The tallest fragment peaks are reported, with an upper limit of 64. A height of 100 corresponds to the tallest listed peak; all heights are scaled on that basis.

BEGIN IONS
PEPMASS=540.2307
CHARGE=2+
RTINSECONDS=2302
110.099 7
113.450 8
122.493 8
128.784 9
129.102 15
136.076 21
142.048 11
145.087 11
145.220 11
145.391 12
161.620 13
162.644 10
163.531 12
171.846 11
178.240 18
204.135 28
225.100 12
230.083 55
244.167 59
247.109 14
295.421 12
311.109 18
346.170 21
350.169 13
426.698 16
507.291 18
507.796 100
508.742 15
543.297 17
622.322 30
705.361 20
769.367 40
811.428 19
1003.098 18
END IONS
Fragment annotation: 244.167 is y2+ +PK | 622.322 is y6+ | 769.367 is y7+ +M(ox) | 311.109 is b2+ +YM(ox) | 129.102 is y1-H2O+ | 705.361 is y7-CH4SO+ | 247.109 is b2-CH4SO+ | 136.076 is imm(Y)
Likeliest peptide: YM(ox)M(ox)GSYAPK
Estimated probability: 0.90
Elemental formula: C47H70N10O15S2
Calculated monoisotopic mass: 1078.4464 Da
Mass error: +0.5 ppm
Backbone bonds with an ion: 3 of 8
Neutral mass: 1078.447 Da
Order not shown by the fragments: Y1-M2, G4-A7, P8-K9

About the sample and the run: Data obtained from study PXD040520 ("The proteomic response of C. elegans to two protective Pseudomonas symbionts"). The sample material stems from Caenorhabditis elegans. The sample: material: whole body; genotype: wild type; treatment: Pseudomonas lurida MYb11; time: 12 h post L4 (young adult); medium: peptone-free medium plates. Proteolysis: trypsin. Measured on Orbitrap Fusion Lumos (HCD).